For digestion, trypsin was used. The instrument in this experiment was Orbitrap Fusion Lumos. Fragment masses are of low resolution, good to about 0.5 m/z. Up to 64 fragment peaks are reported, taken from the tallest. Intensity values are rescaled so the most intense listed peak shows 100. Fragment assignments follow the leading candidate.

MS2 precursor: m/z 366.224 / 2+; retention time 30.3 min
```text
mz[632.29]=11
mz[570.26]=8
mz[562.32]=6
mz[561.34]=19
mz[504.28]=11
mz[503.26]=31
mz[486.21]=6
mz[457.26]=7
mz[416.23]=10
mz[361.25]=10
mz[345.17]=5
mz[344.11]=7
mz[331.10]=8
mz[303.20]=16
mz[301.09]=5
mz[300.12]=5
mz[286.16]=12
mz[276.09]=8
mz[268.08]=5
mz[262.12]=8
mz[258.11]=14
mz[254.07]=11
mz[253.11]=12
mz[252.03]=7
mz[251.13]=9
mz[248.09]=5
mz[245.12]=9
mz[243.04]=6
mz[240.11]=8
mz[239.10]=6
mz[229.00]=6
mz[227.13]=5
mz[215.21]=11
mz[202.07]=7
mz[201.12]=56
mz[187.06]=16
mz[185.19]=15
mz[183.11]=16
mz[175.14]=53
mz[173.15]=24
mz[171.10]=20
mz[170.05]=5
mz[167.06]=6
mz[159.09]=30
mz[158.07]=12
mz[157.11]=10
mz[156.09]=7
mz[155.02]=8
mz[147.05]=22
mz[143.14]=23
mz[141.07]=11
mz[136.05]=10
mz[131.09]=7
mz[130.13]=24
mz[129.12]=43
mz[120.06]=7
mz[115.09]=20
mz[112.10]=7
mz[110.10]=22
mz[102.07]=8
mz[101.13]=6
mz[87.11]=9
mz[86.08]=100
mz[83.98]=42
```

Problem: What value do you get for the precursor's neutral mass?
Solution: Using (m/z − 1.00728) × 2, the mass is 730.433 Da.

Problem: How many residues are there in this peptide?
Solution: Residue count: 7.

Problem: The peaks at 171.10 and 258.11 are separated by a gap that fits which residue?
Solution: Spacing 87.01 -> serine (S), residue mass 87.03.

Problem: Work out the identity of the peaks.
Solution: 175.14 is y1 | 262.12 is y2 | 361.25 is y3 | 561.34 is y5 | 632.29 is y6 | 171.10 is b2 | 258.11 is b3 | 157.11 is y1-H2O | 158.07 is y1-NH3 | 245.12 is y2-NH3 | 344.11 is y3-NH3 | 457.26 is y4-NH3 | 240.11 is b3-H2O | 143.14 is a2 | 86.08 is Imm-L/I | 562.32 is y5 isotope

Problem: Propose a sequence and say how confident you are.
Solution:
1. VASLVSR (0.99)